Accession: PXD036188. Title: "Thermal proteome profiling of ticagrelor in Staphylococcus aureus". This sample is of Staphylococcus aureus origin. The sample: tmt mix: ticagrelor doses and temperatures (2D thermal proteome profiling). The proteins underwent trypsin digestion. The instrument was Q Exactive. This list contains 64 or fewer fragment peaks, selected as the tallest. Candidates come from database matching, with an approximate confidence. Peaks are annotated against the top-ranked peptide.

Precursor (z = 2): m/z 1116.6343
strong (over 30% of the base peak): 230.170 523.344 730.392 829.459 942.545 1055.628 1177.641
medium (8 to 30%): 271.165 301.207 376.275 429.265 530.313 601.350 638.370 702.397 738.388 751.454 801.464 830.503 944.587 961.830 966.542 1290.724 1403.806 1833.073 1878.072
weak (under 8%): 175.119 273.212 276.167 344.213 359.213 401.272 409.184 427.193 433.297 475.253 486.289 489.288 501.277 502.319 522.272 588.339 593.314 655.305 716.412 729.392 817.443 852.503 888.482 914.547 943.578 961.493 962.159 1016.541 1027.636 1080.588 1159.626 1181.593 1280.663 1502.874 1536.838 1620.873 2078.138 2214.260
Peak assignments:
whole tag: 230.170
a1: 273.212
b1: 301.207
y1: 376.275
a2: 401.272
PNNT internal: 427.193
b2: 429.265
a3: 502.319
y2: 523.344
b3: 530.313
b4: 601.350
y3: 638.370
PNNTID internal: 655.305
a5: 702.397
b5: 730.392
y4: 751.454
a6: 801.464
b6: 829.459
y5: 852.503
a7: 914.547
b7: 942.545
y6: 966.542
a8: 1027.636
b8: 1055.628
y7: 1080.588
y8-H2O: 1159.626
y8: 1177.641
y9: 1290.724
y10: 1403.806
y11: 1502.874
Putative IDs:
- (tmt)-AQTAEVIIPNNTIDFK(tmt) (99%)
PTMs: a TMT 6/10/11-plex tag on the N-terminus and a TMT 6/10/11-plex tag on K16
Theoretical neutral mass: 2231.2567 Da
Precursor error: -1.2 ppm
Intensity explained: 77%
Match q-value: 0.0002